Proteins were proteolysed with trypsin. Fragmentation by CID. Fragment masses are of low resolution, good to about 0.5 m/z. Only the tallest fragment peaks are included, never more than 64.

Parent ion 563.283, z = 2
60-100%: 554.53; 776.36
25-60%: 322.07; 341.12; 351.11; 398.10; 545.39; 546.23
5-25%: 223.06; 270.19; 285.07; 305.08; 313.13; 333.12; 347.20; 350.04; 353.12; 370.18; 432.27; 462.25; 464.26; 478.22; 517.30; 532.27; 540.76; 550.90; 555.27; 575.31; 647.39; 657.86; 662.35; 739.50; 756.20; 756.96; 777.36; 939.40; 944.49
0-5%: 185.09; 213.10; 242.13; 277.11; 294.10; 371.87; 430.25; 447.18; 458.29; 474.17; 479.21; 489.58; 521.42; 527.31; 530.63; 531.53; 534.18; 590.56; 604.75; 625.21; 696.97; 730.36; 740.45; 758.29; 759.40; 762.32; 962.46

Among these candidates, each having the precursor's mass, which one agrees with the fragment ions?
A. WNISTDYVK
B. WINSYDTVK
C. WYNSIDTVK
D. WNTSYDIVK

Best fit: C
The number of matched b and y ions is 3 for A, 5 for B, 9 for C and 3 for D.

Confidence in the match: firm, 99%
Ions assigned: a2 = 322.07; b2-17 = 333.12; y3 = 347.20; b2 = 350.04; b3-17 = 447.18; y4 = 462.25; b3 = 464.26; b4-17 = 534.18; precursor-18(2+) = 554.53; y5 = 575.31; y6 = 662.35; y7-18 = 758.29; y7-17 = 759.40; b6-17 = 762.32; y7 = 776.36; y7+i = 777.36; y8 = 939.40; b8-17 = 962.46